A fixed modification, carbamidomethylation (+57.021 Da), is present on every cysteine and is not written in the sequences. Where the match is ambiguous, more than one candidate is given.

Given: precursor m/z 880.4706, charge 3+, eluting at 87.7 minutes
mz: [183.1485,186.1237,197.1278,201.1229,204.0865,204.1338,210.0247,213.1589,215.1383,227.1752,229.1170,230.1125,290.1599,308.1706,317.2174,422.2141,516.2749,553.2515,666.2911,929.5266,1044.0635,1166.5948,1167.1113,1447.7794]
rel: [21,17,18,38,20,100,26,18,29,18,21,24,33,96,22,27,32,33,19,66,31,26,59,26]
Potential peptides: {"GLHNMGGDPITVIDEIRDLLYIGK": "90%"}
Elemental formula: C117H191N31O36S
Monoisotopic mass: 2638.3789 Da
Cleavages seen: 7 of 23
Source protein: Complement factor B (CFB, P00751)
Species: Homo sapiens
Measured neutral mass: 2638.390 Da
Termini: one end was not made by the enzyme
Annotated peaks:
* 186.12 = y2-18
* 197.13 = IT-18 internal
* 201.12 = TV internal
* 204.13 = y2
* 213.16 = VI internal
* 215.14 = IT internal
* 227.18 = LL internal
* 229.12 = ID internal
* 290.16 = b3-18
* 308.17 = b3
* 317.22 = y3
* 422.21 = b4
* 553.25 = b5
* 929.53 = y16(2+)
* 1044.06 = y19(2+)
* 1166.59 = y21(2+)
* 1447.78 = y12

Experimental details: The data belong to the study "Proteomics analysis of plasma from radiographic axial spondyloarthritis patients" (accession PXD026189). Sample source (organism): Homo sapiens. Sample conditions: material: depleted plasma; treatment: adalimumab; clinical group: axial spondyloarthritis, non-responder. Digestion enzyme: trypsin. The instrument was Q Exactive HF.